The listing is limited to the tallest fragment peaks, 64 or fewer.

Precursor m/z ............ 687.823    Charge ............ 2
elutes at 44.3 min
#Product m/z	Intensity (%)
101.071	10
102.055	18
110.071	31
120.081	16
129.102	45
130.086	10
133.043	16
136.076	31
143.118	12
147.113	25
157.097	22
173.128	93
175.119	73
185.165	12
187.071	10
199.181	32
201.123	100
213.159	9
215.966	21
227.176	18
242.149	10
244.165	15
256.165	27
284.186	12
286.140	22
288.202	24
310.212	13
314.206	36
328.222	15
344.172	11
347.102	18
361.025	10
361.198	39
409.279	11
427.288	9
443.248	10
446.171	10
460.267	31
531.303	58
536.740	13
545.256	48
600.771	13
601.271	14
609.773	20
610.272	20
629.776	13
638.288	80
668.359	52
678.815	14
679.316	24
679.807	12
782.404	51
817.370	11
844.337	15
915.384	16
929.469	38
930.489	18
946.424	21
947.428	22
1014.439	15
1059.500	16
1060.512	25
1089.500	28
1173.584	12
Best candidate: VGEC[Carbamidomethyl]FNHAVWR
Confidence: 99%
Matched intensity: 56%
Bonds covered: 10 of 10
From protein: Phosphatidylinositol-3-phosphatase SAC1 (Sacm1l, Q9EP69)
Location: 81-91
Species: Mus musculus
Measured neutral mass: 1373.631 Da
Peak identities:
Imm-E: 102.055
Imm-H: 110.071
Imm-F: 120.081
a2: 129.102
Imm-C(cam): 133.043
b2: 157.097
y1: 175.119
int GE: 187.071
b3: 286.140
y2-17: 344.172
int GEC[Carbamidomethyl]: 347.102
y2: 361.198
b4: 446.171
y3: 460.267
y4: 531.303
y8-17(2+): 536.740
y8(2+): 545.256
b10(2+): 600.771
y9-17(2+): 601.271
y9(2+): 609.773
y9(2+) M+1: 610.272
y10-17(2+): 629.776
y10(2+): 638.288
y5: 668.359
prec-18(2+): 678.815
prec-17(2+): 679.316
y6: 782.404
b7: 844.337
b8: 915.384
y7: 929.469
b9: 1014.439
y8: 1089.500

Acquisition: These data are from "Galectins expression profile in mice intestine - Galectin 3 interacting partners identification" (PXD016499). Sample from Mus musculus. Sample details: strain: C57BL/6; material: jejunum enterocytes. Protein digestion was performed with trypsin. Fragmentation: HCD.